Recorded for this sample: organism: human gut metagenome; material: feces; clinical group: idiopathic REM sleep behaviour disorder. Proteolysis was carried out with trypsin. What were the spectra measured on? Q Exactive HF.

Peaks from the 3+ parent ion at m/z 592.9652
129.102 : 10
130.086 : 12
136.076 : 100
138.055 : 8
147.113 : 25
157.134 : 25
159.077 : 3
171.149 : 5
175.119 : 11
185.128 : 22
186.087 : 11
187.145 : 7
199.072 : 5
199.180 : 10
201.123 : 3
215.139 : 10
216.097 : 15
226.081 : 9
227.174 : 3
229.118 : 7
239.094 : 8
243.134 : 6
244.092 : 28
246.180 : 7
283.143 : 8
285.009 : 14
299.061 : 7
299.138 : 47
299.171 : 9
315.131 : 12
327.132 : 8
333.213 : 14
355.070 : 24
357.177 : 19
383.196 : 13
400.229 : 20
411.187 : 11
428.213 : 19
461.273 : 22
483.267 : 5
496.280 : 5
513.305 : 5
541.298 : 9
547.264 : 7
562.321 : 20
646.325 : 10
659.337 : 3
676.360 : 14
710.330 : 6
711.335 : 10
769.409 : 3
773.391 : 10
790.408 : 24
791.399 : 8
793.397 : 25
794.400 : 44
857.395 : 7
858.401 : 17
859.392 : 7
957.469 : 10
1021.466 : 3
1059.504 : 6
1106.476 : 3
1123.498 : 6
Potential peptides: {"LANELLDAM[Oxidation]NNTGASVK": "99%"}
Mods: oxidation on M9; Chemical formula: C73H125N21O28S; Calculated monoisotopic mass: 1775.8724 Da; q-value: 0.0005; Precursor neutral mass: 1775.874 Da
Matched peaks:
129.102 : 10 = y1-H2O
130.086 : 12 = y1-NH3
136.076 : 100 = none
138.055 : 8 = none
147.113 : 25 = y1
157.134 : 25 = a2
159.077 : 3 = none
171.149 : 5 = none
175.119 : 11 = none
185.128 : 22 = b2
186.087 : 11 = none
187.145 : 7 = none
199.072 : 5 = none
199.180 : 10 = none
201.123 : 3 = none
215.139 : 10 = none
216.097 : 15 = internal-GAS
226.081 : 9 = none
227.174 : 3 = none
229.118 : 7 = none
239.094 : 8 = none
243.134 : 6 = none
244.092 : 28 = none
246.180 : 7 = y2
283.143 : 8 = none
285.009 : 14 = none
299.061 : 7 = none
299.138 : 47 = none
299.171 : 9 = b3
315.131 : 12 = internal-ANE
327.132 : 8 = none
333.213 : 14 = y3
355.070 : 24 = none
357.177 : 19 = internal-NEL
383.196 : 13 = none
400.229 : 20 = none
411.187 : 11 = b4-NH3
428.213 : 19 = b4
461.273 : 22 = y5
483.267 : 5 = none
496.280 : 5 = none
513.305 : 5 = a5
541.298 : 9 = b5
547.264 : 7 = none
562.321 : 20 = y6
646.325 : 10 = none
659.337 : 3 = y7-NH3
676.360 : 14 = y7
710.330 : 6 = none
711.335 : 10 = none
769.409 : 3 = b7
773.391 : 10 = none
790.408 : 24 = y8
791.399 : 8 = none
793.397 : 25 = none
794.400 : 44 = none
857.395 : 7 = none
858.401 : 17 = none
859.392 : 7 = none
957.469 : 10 = none
1021.466 : 3 = none
1059.504 : 6 = y11-CH4SO
1106.476 : 3 = y11-NH3
1123.498 : 6 = y11